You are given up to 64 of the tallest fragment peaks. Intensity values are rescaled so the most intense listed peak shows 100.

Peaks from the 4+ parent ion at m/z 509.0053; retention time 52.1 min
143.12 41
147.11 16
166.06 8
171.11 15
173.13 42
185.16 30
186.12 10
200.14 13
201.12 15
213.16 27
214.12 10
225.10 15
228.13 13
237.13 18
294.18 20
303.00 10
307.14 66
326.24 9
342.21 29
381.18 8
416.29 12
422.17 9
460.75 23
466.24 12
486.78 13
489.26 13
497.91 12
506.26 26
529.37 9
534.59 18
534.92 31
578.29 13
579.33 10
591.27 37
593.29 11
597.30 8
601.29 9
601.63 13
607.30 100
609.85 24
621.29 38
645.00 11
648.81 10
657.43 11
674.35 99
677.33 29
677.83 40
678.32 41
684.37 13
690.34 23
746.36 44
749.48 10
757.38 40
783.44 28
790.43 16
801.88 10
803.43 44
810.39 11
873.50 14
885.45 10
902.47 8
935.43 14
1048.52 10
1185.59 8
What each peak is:
147.11: y1
307.14: y2
422.17: y3
621.29: y11++
677.83: y12++
746.36: y13++
497.91: y13+++
810.39: y14++
578.29: y15+++
607.30: y16+++
645.00: y17+++
214.12: b2
801.88: y14-NH3++
935.43: b17-NH3++
186.12: a2
466.24: internal SLQH
678.32: y12++ isotope
What it could be:
#1 (carb)-GLSLQHIGRPHSGIDDC(cam)K (confidence 99%)
Modified residues: carbamylation on the N-terminus and carbamidomethylation on C17
Molecular formula: C84H137N29O28S
Calculated monoisotopic mass: 2031.9909 Da
Error: +0.6 ppm
Matched intensity: 33%
Backbone bonds with an ion: 10 of 17
Protein: ERI1 exoribonuclease 3 (ERI3, O43414)
Residues: 297-314
Species: Homo sapiens
Order not fixed by the main ion series: G8-D15

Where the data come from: Sample source (organism): Homo sapiens. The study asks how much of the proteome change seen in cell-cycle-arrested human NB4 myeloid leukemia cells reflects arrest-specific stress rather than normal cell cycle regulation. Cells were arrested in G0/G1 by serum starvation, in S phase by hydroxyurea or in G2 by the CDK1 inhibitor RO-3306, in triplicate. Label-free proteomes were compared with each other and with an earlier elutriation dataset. Sample conditions: strain: NB4; material: cells; medium: RPMI-1640; method: label-free nanoLC-MS/MS, Q Exactive, Top10 HCD. The enzyme used for digestion was trypsin. Fragmentation was done with HCD.